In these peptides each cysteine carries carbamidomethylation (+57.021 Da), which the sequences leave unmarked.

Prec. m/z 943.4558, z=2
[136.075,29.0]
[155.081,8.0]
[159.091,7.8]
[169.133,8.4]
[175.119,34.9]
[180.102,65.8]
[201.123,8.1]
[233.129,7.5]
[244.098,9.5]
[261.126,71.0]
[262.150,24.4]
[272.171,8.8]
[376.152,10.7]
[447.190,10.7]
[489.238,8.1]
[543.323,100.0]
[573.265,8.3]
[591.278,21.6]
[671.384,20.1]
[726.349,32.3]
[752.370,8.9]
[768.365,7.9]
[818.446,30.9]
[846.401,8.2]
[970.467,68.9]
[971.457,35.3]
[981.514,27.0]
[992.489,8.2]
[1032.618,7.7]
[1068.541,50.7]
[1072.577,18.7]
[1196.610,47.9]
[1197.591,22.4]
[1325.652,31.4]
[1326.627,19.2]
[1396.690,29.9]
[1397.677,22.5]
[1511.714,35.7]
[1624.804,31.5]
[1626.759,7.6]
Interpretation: LM(ox)IDAEQSYFQPAISR isolated at M+1 [strong, 90%]
Modified residues: oxidation on M2; Theoretical neutral mass: 1883.9087 Da; Intensity explained: 60%; Bond coverage: 12 of 15; Protein: Proline dehydrogenase 1, mitochondrial (Prodh, Q9WU79); Position in protein: 376-391; Protein's organism: Mus musculus; Precursor neutral mass: 1884.897 Da (M+1 peak); Order not shown by the fragments: L1-M2, P12-I14
Labelled peaks:
y_5	543.32
b_2	261.13
y_9	1068.54
y_10	1196.61
y_13	1511.71
y_1	175.12
y_14	1624.80
y_11	1325.65
y_7	818.45
y_12	1396.69
Y immonium	136.08
y_8	981.51
y_2	262.15
y_6	671.38
internal-M(ox)IDA	447.19
internal-M(ox)ID	376.15
b_4	489.24
internal-IS	201.12
a_2	233.13

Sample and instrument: Organism(s): Mus musculus. Sample conditions: treatment: proximity labeling with Lamp1 bait. The protease here was trypsin. Fragmentation: HCD; instrument: Q Exactive.